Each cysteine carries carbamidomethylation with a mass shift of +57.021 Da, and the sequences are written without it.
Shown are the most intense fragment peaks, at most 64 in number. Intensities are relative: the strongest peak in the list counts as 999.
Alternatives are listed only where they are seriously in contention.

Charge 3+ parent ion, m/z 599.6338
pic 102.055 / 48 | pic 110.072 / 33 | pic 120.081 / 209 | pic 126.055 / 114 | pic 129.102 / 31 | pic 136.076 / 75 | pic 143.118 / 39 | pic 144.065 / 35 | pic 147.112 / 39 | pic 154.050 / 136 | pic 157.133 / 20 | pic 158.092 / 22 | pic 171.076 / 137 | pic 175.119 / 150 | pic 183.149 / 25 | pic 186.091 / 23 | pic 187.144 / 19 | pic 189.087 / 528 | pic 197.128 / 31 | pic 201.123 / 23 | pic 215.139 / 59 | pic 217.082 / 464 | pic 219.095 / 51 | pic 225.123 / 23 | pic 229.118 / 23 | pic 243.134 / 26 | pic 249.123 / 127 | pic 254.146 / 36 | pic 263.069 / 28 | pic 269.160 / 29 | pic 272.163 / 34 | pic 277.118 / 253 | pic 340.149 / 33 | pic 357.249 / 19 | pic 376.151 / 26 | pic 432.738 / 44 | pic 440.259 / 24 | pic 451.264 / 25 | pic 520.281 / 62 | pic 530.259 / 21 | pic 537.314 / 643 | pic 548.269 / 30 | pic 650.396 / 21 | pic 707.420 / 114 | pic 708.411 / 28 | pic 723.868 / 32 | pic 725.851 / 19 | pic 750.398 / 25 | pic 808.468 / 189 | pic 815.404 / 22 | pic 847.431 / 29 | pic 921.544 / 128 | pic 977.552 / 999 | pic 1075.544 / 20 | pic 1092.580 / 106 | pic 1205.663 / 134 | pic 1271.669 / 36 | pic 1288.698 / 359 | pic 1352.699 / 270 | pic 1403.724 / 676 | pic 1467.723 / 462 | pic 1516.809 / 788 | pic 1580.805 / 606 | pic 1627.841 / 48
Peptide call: SELDM(ox)LDIRQEYLR, firm
Modified residues: oxidation on M5
Theoretical neutral mass: 1795.8774 Da
Error: +1.2 ppm
Matched intensity: 67%
Backbone bonds with an ion: 9 of 13
Protein: Annexin (anxa11b, A0A8M1PC84)
Protein's organism: Danio rerio
What each peak is:
pic 102.055 / 48 = imm. E | pic 110.072 / 33 = unassigned | pic 120.081 / 209 = unassigned | pic 126.055 / 114 = unassigned | pic 129.102 / 31 = unassigned | pic 136.076 / 75 = imm. Y | pic 143.118 / 39 = unassigned | pic 144.065 / 35 = unassigned | pic 147.112 / 39 = unassigned | pic 154.050 / 136 = unassigned | pic 157.133 / 20 = unassigned | pic 158.092 / 22 = y1-NH3+ | pic 171.076 / 137 = unassigned | pic 175.119 / 150 = y1+ | pic 183.149 / 25 = unassigned | pic 186.091 / 23 = unassigned | pic 187.144 / 19 = unassigned | pic 189.087 / 528 = a2+ | pic 197.128 / 31 = unassigned | pic 201.123 / 23 = internal-LD-CO | pic 215.139 / 59 = internal-EL-CO | pic 217.082 / 464 = b2+ | pic 219.095 / 51 = unassigned | pic 225.123 / 23 = internal-EL-H2O | pic 229.118 / 23 = internal-LD | pic 243.134 / 26 = internal-EL | pic 249.123 / 127 = unassigned | pic 254.146 / 36 = unassigned | pic 263.069 / 28 = internal-DM(ox) | pic 269.160 / 29 = unassigned | pic 272.163 / 34 = unassigned | pic 277.118 / 253 = unassigned | pic 340.149 / 33 = unassigned | pic 357.249 / 19 = unassigned | pic 376.151 / 26 = internal-LDM(ox) | pic 432.738 / 44 = y6++ | pic 440.259 / 24 = unassigned | pic 451.264 / 25 = y3+ | pic 520.281 / 62 = unassigned | pic 530.259 / 21 = unassigned | pic 537.314 / 643 = unassigned | pic 548.269 / 30 = unassigned | pic 650.396 / 21 = unassigned | pic 707.420 / 114 = unassigned | pic 708.411 / 28 = unassigned | pic 723.868 / 32 = unassigned | pic 725.851 / 19 = y11-NH3++ | pic 750.398 / 25 = unassigned | pic 808.468 / 189 = unassigned | pic 815.404 / 22 = unassigned | pic 847.431 / 29 = unassigned | pic 921.544 / 128 = unassigned | pic 977.552 / 999 = y7+ | pic 1075.544 / 20 = y8-NH3+ | pic 1092.580 / 106 = y8+ | pic 1205.663 / 134 = y9+ | pic 1271.669 / 36 = unassigned | pic 1288.698 / 359 = y10-CH4SO+ | pic 1352.699 / 270 = y10+ | pic 1403.724 / 676 = y11-CH4SO+ | pic 1467.723 / 462 = y11+ | pic 1516.809 / 788 = y12-CH4SO+ | pic 1580.805 / 606 = y12+ | pic 1627.841 / 48 = unassigned

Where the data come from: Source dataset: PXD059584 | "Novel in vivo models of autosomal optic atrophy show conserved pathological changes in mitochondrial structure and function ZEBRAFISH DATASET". The sample was obtained from Danio rerio. Experimental condition: material: larval heads. Cleaved with trypsin. Acquisition was done on Q Exactive. The peak lists were processed by MaxQuant, which moves fragments of known charge to their 1+ m/z.